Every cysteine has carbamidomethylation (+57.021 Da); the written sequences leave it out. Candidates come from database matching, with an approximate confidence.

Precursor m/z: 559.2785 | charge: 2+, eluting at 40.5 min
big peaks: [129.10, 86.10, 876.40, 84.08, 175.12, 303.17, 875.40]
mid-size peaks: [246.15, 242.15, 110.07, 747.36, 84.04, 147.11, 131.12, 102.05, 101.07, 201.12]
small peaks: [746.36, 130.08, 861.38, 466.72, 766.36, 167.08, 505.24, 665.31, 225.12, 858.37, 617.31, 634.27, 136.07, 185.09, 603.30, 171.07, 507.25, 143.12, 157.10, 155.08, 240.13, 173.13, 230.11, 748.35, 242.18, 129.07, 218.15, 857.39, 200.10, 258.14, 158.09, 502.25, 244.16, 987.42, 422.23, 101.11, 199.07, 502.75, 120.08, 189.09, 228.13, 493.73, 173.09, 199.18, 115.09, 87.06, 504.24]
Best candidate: LQELESDQR
Estimated confidence: 99%
Close rivals: nothing close
Elemental formula: C45H76N14O19
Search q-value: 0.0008
Protein: A-kinase anchor protein 9 (Akap9, Q70FJ1)
Residues: 1919-1927
Taxon: Mus musculus
Stretches of unproven order: L1-Q2, S6-D7
Fragment annotation: 84.04 imm E-H2O, 86.10 imm L/I, 101.07 imm Q, 102.05 imm E, 158.09 y1-NH3, 175.12 y1, 225.12 b2-NH3, 242.15 b2, 303.17 y2, 493.73 y8-H2O++, 505.24 y4, 634.27 y5, 747.36 y6, 858.37 y7-H2O, 876.40 y7, 987.42 y8-NH3

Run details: Organism: Mus musculus. Experimental condition: treatment: proximity labeling with Lamp1 bait. Proteolysis was carried out with trypsin. Fragmentation by HCD; spectra measured on Q Exactive.